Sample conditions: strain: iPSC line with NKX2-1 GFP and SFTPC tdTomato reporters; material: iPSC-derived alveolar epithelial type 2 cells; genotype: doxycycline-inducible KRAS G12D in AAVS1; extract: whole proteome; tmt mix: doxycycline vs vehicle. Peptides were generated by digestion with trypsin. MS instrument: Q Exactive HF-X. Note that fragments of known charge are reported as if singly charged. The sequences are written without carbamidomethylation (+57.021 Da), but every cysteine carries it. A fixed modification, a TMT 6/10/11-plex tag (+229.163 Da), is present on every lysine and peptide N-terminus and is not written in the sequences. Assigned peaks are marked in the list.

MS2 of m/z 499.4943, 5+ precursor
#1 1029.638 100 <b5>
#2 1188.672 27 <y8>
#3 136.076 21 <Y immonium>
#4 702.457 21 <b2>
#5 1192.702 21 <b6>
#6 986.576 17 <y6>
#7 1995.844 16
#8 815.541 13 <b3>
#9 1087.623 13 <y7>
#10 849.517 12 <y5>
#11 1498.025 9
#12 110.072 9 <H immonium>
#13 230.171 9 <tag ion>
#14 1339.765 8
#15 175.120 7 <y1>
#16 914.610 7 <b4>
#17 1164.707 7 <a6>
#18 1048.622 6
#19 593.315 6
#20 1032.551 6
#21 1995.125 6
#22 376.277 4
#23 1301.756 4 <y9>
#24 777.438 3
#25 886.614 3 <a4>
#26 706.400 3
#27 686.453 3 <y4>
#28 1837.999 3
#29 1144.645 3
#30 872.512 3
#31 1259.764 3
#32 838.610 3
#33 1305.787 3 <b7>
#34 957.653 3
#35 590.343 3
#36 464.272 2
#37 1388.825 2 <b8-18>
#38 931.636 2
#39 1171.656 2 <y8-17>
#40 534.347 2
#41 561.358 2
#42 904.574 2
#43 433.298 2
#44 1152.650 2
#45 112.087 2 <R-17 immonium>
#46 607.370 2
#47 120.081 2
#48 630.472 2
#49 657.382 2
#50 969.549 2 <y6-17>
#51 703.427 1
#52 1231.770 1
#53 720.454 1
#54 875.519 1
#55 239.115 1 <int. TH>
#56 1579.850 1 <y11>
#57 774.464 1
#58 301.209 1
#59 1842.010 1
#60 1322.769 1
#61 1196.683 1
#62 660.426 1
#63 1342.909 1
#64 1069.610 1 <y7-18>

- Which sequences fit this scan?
  1) KDLVDYITTHYKGPR - 0.99

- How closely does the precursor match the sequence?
  Calculated m/z: 499.4945; error: -0.3 ppm.

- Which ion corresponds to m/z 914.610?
  m/z 914.610 is labelled b4, which refers to the first 4 residues (KDLV), charge 1+.